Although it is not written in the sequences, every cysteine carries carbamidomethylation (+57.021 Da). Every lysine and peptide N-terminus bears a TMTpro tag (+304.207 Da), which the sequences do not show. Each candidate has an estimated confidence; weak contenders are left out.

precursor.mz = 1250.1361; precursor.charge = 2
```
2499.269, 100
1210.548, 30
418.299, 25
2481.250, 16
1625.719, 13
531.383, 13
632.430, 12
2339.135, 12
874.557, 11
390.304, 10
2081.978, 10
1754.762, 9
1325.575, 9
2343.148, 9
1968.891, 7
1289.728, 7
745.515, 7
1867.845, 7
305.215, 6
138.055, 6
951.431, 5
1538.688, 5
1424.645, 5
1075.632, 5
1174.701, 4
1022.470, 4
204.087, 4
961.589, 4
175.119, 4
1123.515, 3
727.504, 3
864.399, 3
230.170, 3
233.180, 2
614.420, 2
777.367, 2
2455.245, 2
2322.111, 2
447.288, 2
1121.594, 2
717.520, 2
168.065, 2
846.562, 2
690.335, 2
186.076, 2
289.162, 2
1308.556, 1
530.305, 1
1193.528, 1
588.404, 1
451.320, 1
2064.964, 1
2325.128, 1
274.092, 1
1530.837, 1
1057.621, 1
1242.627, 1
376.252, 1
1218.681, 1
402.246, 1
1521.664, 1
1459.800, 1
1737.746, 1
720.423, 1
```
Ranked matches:
#1 ILTLESNVDSTASSSCQINR (prob. 0.99)
Modifications: only the fixed ones
Mass error: -1.2 ppm
Explained intensity: 83%
Cleavages seen: 19 of 19
Protein: Striatin (Strn, P70483)
Position in protein: 650-669
Taxon: Rattus norvegicus
Observed mass: 2498.258 Da
Residues the ladder does not order: none
Fragment annotation:
```
2499.269, 100 prec
1210.548, 30 y11
418.299, 25 b1
2481.250, 16 unassigned
1625.719, 13 y15
531.383, 13 b2
632.430, 12 b3
2339.135, 12 unassigned
874.557, 11 b5
390.304, 10 a1
2081.978, 10 y19
1754.762, 9 y16
1325.575, 9 y12
2343.148, 9 unassigned
1968.891, 7 y18
1289.728, 7 b9
745.515, 7 b4
1867.845, 7 y17
305.215, 6 tag ion
138.055, 6 unassigned
951.431, 5 y8
1538.688, 5 y14
1424.645, 5 y13
1075.632, 5 b7
1174.701, 4 b8
1022.470, 4 y9
204.087, 4 unassigned
961.589, 4 b6
175.119, 4 y1
1123.515, 3 y10
727.504, 3 b4-H2O
864.399, 3 y7
230.170, 3 unassigned
233.180, 2 unassigned
614.420, 2 b3-H2O
777.367, 2 y6
2455.245, 2 unassigned
2322.111, 2 unassigned
447.288, 2 unassigned
1121.594, 2 unassigned
717.520, 2 a4
168.065, 2 unassigned
846.562, 2 a5
690.335, 2 y5
186.076, 2 unassigned
289.162, 2 y2
1308.556, 1 y12-NH3
530.305, 1 y4
1193.528, 1 y11-NH3
588.404, 1 unassigned
451.320, 1 unassigned
2064.964, 1 y19-NH3
2325.128, 1 unassigned
274.092, 1 unassigned
1530.837, 1 b12-H2O
1057.621, 1 b7-H2O
1242.627, 1 unassigned
376.252, 1 unassigned
1218.681, 1 unassigned
402.246, 1 y3
1521.664, 1 y14-NH3
1459.800, 1 b11-H2O
1737.746, 1 y16-NH3
720.423, 1 unassigned
```

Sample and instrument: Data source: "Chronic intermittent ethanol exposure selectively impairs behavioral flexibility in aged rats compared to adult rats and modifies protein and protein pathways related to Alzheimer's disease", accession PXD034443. Organism: Rattus norvegicus. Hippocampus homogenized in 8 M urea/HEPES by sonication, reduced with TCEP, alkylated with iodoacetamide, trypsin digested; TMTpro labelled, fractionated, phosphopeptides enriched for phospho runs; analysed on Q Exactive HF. The protease here was trypsin. Data were collected on Q Exactive HF.